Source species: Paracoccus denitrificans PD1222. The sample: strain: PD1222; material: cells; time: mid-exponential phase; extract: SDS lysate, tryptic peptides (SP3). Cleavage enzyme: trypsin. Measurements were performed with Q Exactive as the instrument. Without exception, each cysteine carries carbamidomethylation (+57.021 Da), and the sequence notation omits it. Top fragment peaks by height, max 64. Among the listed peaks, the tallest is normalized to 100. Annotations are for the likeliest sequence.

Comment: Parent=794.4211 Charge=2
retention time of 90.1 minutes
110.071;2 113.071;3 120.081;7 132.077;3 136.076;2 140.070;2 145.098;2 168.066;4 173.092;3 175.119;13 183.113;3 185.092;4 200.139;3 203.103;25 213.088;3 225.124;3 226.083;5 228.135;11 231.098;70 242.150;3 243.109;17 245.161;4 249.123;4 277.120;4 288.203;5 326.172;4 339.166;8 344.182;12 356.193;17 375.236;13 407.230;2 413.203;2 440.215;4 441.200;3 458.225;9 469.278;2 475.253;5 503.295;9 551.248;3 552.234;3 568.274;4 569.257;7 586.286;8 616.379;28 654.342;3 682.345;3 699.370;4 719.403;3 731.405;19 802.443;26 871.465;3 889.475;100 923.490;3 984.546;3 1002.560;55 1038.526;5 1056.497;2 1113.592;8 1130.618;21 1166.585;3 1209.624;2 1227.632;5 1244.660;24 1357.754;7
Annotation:
175.119 y(1) +R
288.203 y(2) +L
375.236 y(3) +S
503.295 y(4) +Q
616.379 y(5) +L
731.405 y(6) +D
802.443 y(7) +A
889.475 y(8) +S
1002.560 y(9) +L
1130.618 y(10) +Q
1244.660 y(11) +N
1357.754 y(12) +L
231.098 b(2) +TE
344.182 b(3) +L
458.225 b(4) +N
586.286 b(5) +Q
699.370 b(6) +L
871.465 y(8)-H2O
984.546 y(9)-H2O
1113.592 y(10)-NH3
1227.632 y(11)-NH3
213.088 b(2)-H2O
326.172 b(3)-H2O
440.215 b(4)-H2O
441.200 b(4)-NH3
568.274 b(5)-H2O
569.257 b(5)-NH3
682.345 b(6)-NH3
203.103 a(2)
200.139 internal-LN-CO
228.135 internal-LN
242.150 internal-QL
243.109 internal-NQ
356.193 internal-LNQ
469.278 internal-LNQL
Candidates:
* TELNQLSADLQSLR [high, 99%]
Modifications: none
Elemental formula: C66H114N20O25
Monoisotopic mass: 1586.8264 Da
Precursor mass error: +0.8 ppm
Share of listed intensity explained: 85%
Backbone bonds with an ion: 12 of 13
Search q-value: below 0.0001
Source protein: Cell division coordinator CpoB (cpoB, A1AZV6)
Measured neutral mass: 1586.828 Da